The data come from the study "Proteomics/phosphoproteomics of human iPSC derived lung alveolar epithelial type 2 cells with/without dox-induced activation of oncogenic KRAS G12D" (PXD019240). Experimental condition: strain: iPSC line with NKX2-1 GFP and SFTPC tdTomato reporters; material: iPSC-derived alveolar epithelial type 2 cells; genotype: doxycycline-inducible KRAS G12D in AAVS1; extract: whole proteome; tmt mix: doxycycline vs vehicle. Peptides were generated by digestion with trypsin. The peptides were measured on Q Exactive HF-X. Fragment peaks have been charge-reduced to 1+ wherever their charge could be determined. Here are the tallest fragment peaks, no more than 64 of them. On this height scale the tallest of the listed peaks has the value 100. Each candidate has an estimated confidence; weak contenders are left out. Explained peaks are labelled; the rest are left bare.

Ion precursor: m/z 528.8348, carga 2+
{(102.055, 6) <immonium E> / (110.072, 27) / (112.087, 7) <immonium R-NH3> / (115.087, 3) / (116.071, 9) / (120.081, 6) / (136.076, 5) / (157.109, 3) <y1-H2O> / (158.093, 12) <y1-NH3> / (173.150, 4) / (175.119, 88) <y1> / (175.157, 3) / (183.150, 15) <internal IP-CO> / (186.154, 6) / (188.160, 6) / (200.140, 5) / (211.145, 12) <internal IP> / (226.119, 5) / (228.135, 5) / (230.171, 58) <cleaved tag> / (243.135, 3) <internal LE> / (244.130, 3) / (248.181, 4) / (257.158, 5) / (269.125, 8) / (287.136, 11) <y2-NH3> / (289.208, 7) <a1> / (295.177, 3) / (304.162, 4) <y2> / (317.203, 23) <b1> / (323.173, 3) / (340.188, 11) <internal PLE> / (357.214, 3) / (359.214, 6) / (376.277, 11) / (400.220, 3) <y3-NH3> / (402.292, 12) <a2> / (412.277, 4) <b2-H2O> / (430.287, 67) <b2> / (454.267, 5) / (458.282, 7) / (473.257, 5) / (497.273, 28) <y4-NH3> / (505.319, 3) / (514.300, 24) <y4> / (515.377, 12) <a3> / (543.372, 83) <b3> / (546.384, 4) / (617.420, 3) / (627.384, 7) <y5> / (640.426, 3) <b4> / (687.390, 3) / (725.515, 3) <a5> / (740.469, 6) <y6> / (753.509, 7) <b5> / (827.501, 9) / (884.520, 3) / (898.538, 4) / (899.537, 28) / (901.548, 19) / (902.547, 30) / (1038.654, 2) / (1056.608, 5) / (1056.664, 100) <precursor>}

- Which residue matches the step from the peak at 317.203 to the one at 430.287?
  The spacing of 113.084 matches leucine or isoleucine (L/I), whose residue mass is 113.084.

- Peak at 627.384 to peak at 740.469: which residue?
  A gap of 113.085 fits leucine or isoleucine (L/I), residue mass 113.084.

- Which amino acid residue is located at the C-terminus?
  R (arginine).

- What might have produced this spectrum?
  [TMT6plex]-SLIPLER
Confidence in the match: 99%
Close rivals: nothing close

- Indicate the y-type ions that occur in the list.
  y1, y2, y4, y5 and y6.